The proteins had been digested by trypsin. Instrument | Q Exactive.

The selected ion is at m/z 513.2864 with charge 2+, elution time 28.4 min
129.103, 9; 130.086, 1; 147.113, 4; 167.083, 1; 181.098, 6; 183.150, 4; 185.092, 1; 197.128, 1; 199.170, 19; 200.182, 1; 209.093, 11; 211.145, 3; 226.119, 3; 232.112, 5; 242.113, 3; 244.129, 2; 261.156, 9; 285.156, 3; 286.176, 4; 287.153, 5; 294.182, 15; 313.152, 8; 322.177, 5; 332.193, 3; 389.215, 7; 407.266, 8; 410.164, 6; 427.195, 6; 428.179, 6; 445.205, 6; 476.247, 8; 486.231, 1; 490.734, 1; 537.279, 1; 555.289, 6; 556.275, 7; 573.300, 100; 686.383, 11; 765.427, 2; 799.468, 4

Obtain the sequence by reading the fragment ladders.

The precursor sits at m/z 513.2864 with charge 2+, so the neutral mass is 1024.558 Da.

With water plus a proton (19.018) as the starting point, the y ladder from the C-terminus reads:
y1 147.113: +128.095 = K
y2 261.156: +114.043 = N
y3 332.193: +71.037 = A
y4 389.215: +57.022 = G
y5 476.247: +87.032 = S
y6 573.300: +97.053 = P
y7 686.383: +113.083 = L/I
y8 799.468: +113.085 = L/I
Step from the last y ion to MH+: 226.10 = a gap (could be E + P, in either order)

Partial sequence: [gap 226.10]LLPSGANK. L stands for leucine or isoleucine, which have the same mass.

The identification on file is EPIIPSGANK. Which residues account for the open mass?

EP accounts for the 226.10 gap (calc. 226.095).
Calculated mass 1024.555 Da; observed 1024.558 Da.

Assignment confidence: 0.99
Fragment matches:
  573.300 y6+
  209.093 b2-H2O+
  686.383 y7+
  129.103 y1-H2O+
  261.156 y2+
  476.247 y5+
  313.152 int(PSGA)
  389.215 y4+
  556.275 y6-NH3+
  427.195 int(PSGAN)
  555.289 y6-H2O+
  322.177 b3-H2O+
  287.153 y6++
  183.150 int(PI-CO)
  147.113 y1+
  799.468 y8+
  211.145 int(PI)
  242.113 int(PSG)
  332.193 y3+
  244.129 y2-NH3+
  130.086 y1-NH3+
  185.092 int(PS)
  167.083 int(PS-H2O)